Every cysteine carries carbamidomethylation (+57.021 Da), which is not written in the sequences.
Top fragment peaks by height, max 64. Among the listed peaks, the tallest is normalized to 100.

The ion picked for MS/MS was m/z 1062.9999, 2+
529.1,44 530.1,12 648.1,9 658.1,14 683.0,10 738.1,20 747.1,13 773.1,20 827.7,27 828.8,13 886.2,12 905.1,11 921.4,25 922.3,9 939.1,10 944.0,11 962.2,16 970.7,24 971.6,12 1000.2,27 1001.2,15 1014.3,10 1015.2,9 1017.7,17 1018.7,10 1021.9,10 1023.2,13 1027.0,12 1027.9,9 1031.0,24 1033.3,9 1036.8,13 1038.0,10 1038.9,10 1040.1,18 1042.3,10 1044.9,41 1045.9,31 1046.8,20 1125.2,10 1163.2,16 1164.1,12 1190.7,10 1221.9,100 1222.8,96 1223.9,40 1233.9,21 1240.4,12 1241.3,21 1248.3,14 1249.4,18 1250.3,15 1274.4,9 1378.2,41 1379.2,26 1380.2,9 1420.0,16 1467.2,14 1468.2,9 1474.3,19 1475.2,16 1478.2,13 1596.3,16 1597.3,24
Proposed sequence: IAVCGM[Oxidation]VSQYNLDEPEGVK [0.99]
PTMs: oxidation on M6 | Formula: C90H145N23O32S2 | Calculated mass: 2123.9867 Da | Bonds covered: 10 of 18 | Precursor neutral mass: 2123.985 Da
Ions assigned:
y5 529.1
y5 M+1 530.1
b6 648.1
y6 658.1
b7 747.1
y7 773.1
y8 886.2
y16²⁺ 921.4
b9 962.2
y17²⁺ 970.7
y9 1000.2
y9 M+1 1001.2
b10 1125.2
y10 1163.2
y10 M+1 1164.1
y11-NH3 1274.4
y12 1378.2
y12 M+1 1379.2

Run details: The digestion used trypsin. Fragmentation was done with CID. MS2 resolution: low (0.5 m/z tolerance).